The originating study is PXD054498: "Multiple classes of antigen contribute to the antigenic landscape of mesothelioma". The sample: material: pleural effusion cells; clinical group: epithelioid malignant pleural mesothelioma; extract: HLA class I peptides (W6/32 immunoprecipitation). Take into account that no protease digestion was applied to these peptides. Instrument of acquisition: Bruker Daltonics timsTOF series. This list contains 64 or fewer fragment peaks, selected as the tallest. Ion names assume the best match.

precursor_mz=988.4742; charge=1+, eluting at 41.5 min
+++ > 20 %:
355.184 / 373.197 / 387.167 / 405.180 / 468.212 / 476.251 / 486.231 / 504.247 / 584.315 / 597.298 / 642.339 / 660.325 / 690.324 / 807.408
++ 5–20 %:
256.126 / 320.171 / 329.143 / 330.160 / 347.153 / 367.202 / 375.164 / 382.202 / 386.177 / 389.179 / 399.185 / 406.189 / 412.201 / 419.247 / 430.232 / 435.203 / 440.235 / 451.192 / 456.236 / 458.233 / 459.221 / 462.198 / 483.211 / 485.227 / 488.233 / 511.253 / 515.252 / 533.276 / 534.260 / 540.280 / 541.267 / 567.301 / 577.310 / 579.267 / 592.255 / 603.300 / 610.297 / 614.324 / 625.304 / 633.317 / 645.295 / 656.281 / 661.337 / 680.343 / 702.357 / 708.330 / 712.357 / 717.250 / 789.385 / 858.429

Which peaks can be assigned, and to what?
{"329.143": "y2 +FY", "386.177": "y3 +G", "485.227": "y4 +V", "584.315": "y5 +V", "405.180": "b4", "504.247": "b5 +V", "603.300": "b6 +V", "660.325": "b7 +G", "807.408": "b8 +F", "387.167": "b4-H2O", "486.231": "b5-H2O", "642.339": "b7-H2O", "789.385": "b8-H2O", "476.251": "a5", "406.189": "b4 isotope", "661.337": "b7 isotope"}

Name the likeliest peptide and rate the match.
MVSSVVGFY
Estimated probability: 99%
Other possibilities: none

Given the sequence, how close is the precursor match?
The theoretical m/z is 988.4808, which gives an error of -6.7 ppm.

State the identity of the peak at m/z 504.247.
m/z 504.247 is assigned as b5, that is, the first 5 residues (MVSSV), charge 1+.

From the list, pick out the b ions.
b4, b5, b6, b7 and b8.

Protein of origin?
Limb region 1 protein homolog (LMBR1, Q8WVP7), residues 359 to 367; the same sequence is also encoded elsewhere (other genes: 1).